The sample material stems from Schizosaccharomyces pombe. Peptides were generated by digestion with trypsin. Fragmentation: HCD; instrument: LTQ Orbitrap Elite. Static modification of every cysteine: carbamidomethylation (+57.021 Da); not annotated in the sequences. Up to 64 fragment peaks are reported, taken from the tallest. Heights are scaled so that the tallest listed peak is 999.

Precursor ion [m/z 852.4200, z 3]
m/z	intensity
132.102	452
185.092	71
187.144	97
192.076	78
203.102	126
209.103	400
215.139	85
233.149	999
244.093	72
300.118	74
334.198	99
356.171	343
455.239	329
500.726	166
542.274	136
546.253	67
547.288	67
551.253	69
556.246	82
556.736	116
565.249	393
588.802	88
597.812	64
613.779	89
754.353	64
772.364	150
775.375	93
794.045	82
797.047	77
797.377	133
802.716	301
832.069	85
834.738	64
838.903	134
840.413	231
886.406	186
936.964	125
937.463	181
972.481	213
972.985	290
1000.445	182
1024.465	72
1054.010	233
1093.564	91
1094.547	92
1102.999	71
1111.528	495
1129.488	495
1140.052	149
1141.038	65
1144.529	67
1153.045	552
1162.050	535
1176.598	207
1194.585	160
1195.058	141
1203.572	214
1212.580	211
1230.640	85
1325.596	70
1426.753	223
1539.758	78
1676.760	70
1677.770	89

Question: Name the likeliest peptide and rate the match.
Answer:
1. AHFVSTENNEPVTLHPVAYDTTI, high

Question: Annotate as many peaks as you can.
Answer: [(132.102, "y1"), (233.149, "y2"), (334.198, "y3"), (1230.640, "y11"), (1426.753, "y13"), (209.103, "b2"), (356.171, "b3"), (455.239, "b4"), (542.274, "b5"), (772.364, "b7"), (886.406, "b8"), (1000.445, "b9"), (500.726, "b9 2+"), (1129.488, "b10"), (565.249, "b10 2+"), (613.779, "b11 2+"), (838.903, "b15 2+"), (936.964, "b17 2+"), (972.481, "b18 2+"), (1054.010, "b19 2+"), (1111.528, "b20 2+"), (1162.050, "b21 2+"), (1212.580, "b22 2+"), (215.139, "y2-H2O"), (754.353, "b7-H2O"), (556.246, "b10-H2O 2+"), (556.736, "b10-NH3 2+"), (1153.045, "b21-H2O 2+"), (1203.572, "b22-H2O 2+"), (185.092, "int TT-H2O"), (203.102, "int TT"), (244.093, "int EN"), (546.253, "int PVAYD"), (937.463, "b17 2+ isotope"), (972.985, "b18 2+ isotope")]

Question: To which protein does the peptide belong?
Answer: Large ribosomal subunit protein eL21A (rpl2101, Q9UUC1), residues 138 to 160 (other genes whose proteins hold it: 1).

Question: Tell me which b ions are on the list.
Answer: b2, b3, b4, b5, b7, b8, b9, b10, b11, b15, b17, b18, b19, b20, b21 and b22.

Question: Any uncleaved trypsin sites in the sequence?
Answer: None present.